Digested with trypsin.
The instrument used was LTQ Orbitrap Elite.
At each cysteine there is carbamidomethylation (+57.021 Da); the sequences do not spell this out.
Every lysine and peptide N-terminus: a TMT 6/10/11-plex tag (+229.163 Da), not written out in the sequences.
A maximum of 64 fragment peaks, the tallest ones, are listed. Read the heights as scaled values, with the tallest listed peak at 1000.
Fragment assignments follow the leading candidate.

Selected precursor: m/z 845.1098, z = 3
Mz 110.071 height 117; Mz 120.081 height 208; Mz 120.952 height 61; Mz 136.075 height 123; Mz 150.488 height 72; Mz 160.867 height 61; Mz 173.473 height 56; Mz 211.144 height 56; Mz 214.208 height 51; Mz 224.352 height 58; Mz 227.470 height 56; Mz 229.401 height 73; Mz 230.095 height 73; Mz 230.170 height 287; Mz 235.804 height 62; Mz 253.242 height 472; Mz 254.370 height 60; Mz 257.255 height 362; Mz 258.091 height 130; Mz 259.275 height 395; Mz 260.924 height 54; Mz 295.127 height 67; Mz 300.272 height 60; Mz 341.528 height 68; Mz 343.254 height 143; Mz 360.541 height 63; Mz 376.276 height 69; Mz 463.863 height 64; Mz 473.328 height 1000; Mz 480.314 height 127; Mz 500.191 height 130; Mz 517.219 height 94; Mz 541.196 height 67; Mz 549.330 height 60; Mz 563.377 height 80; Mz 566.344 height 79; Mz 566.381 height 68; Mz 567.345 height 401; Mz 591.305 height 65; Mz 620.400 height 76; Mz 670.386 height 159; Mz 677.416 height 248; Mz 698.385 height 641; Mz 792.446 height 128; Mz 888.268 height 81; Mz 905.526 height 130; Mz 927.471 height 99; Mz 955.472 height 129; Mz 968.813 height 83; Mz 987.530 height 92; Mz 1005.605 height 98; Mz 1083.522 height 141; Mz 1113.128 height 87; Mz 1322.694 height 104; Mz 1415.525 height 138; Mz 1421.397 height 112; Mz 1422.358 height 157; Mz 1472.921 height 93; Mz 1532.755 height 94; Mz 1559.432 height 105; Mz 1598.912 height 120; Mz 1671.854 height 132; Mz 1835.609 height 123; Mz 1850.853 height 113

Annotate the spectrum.
376.276 y1+ | 473.328 y2+ | 620.400 y3+ | 677.416 y4+ | 792.446 y5+ | 905.526 y6+ | 343.254 b1+ | 480.314 b2+ | 567.345 b3+ | 698.385 b4+ | 955.472 b6+ | 1083.522 b7+ | 549.330 b3-H2O+ | 670.386 a4+ | 927.471 a6+ | 500.191 internal PCQN | 110.071 imm(H) | 120.081 imm(F) | 230.170 whole tag

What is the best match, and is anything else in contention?
LHSMPCQNQGFVLDGFPK (0.99)

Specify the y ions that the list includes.
y1, y2, y3, y4, y5 and y6.

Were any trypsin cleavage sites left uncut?
No.

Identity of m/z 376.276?
That peak, m/z 376.276, is y1+: the last residue (K), charge 1+.